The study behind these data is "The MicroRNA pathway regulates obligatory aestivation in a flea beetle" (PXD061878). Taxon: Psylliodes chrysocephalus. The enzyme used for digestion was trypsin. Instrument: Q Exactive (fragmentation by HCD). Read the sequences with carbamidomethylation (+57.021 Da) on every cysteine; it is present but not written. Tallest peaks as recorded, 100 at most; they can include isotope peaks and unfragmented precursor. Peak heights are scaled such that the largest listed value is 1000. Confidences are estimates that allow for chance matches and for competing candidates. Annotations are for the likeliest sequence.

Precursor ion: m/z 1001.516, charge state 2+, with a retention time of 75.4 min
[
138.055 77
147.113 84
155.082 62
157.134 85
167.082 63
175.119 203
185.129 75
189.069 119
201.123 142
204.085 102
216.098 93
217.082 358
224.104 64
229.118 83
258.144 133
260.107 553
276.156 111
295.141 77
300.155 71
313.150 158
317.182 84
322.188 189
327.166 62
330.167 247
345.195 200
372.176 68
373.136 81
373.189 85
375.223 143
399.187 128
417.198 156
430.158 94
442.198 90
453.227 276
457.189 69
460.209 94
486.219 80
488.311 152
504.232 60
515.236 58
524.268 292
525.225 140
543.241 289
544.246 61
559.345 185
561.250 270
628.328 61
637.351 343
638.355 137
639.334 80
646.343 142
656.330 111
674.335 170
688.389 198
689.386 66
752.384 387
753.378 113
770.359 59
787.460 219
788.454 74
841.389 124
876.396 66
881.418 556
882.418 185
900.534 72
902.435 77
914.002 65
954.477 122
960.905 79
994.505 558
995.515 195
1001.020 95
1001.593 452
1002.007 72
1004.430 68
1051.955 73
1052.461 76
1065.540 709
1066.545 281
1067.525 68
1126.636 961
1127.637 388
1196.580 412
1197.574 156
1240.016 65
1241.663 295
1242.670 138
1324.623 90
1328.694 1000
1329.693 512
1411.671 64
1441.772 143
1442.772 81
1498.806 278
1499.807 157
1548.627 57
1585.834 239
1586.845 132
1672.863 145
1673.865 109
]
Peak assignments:
- y1 +K, 147.113
- y2 +E, 276.156
- y3 +V, 375.223
- y4 +L, 488.311
- y5 +A, 559.345
- y6 +E, 688.389
- y7 +V, 787.460
- y8 +I, 900.534
- y10 +PE, 1126.636
- y11 +D, 1241.663
- y12 +S, 1328.694
- y13 +I, 1441.772
- y14 +G, 1498.806
- y15 +S, 1585.834
- y16 +S, 1672.863
- b2 +TD, 217.082
- b3 +L, 330.167
- b4 +S, 417.198
- b5 +S, 504.232
- b6 +G, 561.250
- b7 +I, 674.335
- b9 +SD, 876.396
- y2-18, 258.144
- b4-18, 399.187
- b5-18, 486.219
- b6-18, 543.241
- b7-18, 656.330
- a7, 646.343
- int(AL-28), 157.134
- int(AL), 185.129
- int(LS), 201.123
- int(DL), 229.118
- int(VEA), 300.155
- int(PEIVEA), 639.334
- b6-18 M+1, 544.246
- y10 M+1, 1127.637
- y11 M+1, 1242.670
- y12 M+1, 1329.693
- y13 M+1, 1442.772
- y14 M+1, 1499.807
- y15 M+1, 1586.845
- y16 M+1, 1673.865
Call: TDLSSGISDPEIVEALVEK (confidence 99%)
Intensity explained: 48% | Bonds covered: 16 of 18 | Protein match: Uncharacterized protein (PSYICH_LOCUS9736, A0A9P0D4V7)